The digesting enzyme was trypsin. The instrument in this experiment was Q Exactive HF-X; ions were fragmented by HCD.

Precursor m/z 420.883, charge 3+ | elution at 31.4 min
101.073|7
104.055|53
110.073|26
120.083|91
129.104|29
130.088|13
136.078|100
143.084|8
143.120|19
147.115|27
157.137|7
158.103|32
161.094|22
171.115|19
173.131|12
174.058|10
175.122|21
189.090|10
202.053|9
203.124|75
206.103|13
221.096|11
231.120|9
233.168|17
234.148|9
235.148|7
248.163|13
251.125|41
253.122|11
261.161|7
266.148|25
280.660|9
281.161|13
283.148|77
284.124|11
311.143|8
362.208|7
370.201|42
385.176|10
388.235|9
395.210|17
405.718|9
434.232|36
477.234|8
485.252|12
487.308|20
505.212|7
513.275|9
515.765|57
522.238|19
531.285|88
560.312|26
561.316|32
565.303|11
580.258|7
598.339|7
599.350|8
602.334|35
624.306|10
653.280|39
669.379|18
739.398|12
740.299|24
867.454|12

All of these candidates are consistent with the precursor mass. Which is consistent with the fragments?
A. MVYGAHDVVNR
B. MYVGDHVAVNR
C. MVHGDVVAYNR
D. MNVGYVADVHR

A, sequence MVYGAHDVVNR. Matched b and y ions: 12 for A, 5 for B, 3 for C and 1 for D.

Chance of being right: 99%
Matched peaks:
136.08 → imm(Y)
203.12 → a2
515.77 → y9 2+
104.06 → imm(M)
370.20 → y6 2+
434.23 → y8 2+
602.33 → y5
110.07 → imm(H)
175.12 → y1
487.31 → y4
522.24 → b5
867.45 → y8
739.40 → y6
565.30 → y10 2+
231.12 → b2
388.24 → y3
405.72 → y7 2+